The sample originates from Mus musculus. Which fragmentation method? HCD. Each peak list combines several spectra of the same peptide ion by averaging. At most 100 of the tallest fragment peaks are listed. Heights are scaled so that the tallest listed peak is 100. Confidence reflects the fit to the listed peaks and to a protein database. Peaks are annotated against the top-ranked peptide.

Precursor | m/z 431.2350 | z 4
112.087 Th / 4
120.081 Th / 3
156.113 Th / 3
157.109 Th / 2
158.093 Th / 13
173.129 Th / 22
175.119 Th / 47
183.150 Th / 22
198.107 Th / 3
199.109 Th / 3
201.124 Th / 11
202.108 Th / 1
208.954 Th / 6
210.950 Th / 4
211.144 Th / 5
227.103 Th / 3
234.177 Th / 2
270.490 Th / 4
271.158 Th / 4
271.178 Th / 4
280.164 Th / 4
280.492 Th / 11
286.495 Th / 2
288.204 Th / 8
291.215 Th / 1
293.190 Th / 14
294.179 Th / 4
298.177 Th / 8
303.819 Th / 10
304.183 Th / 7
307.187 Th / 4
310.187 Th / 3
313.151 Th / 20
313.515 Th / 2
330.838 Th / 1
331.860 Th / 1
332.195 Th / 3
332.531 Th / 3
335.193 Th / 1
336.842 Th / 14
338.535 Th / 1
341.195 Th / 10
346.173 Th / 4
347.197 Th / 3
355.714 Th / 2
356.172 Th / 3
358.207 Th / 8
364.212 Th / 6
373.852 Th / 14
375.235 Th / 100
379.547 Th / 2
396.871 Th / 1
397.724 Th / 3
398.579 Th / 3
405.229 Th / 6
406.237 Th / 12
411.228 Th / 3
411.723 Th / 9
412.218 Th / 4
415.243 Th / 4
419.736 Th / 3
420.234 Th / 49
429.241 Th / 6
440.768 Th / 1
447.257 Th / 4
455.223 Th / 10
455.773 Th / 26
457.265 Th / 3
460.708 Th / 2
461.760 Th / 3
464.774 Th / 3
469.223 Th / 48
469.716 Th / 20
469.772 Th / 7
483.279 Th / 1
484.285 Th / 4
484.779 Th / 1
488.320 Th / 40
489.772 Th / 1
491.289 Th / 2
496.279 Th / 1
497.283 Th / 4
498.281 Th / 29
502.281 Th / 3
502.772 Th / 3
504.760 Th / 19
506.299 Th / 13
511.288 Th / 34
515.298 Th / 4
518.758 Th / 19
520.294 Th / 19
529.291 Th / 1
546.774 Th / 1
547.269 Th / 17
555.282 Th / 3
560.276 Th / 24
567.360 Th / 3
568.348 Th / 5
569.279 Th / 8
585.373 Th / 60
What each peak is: imm. R-NH3 (112.087), y1-H2O (157.109), y1-NH3 (158.093), int. VT-CO (173.129), y1 (175.119), int. PI-CO (183.150), int. TP (199.109), int. VT (201.124), int. PI (211.144), int. PE (227.103), y2-NH3 (271.178), int. VTP-H2O (280.164), y2 (288.204), y5²⁺ (293.190), int. VTP (298.177), b4-H3PO4²⁺ (307.187), b6³⁺ (313.151), int. SRP (341.195), b7³⁺ (346.173), b5-H3PO4²⁺ (355.714), b4²⁺ (356.172), y3-NH3 (358.207), y3 (375.235), b6-H3PO4²⁺ (420.234), b3-H3PO4 (457.265), b6-NH3²⁺ (460.708), b6²⁺ (469.223), b7-H3PO4²⁺ (469.772), y4 (488.320), y9²⁺ (506.299), b7²⁺ (518.758), b8-H3PO4²⁺ (520.294), b8-H2O²⁺ (560.276), y5-H2O (567.360), y5-NH3 (568.348), b8²⁺ (569.279), y5 (585.373)
Best match: (+144.10)-RS(+79.97)SRPEVTPISLR [more likely than not]; alternatively (+144.10)-RSS(+79.97)RPEVTPISLR [less likely]
The fragments leave the site open.
Protein: GAS2-like protein 1 (Gas2l1, Q8JZP9) | Protein positions: 314-326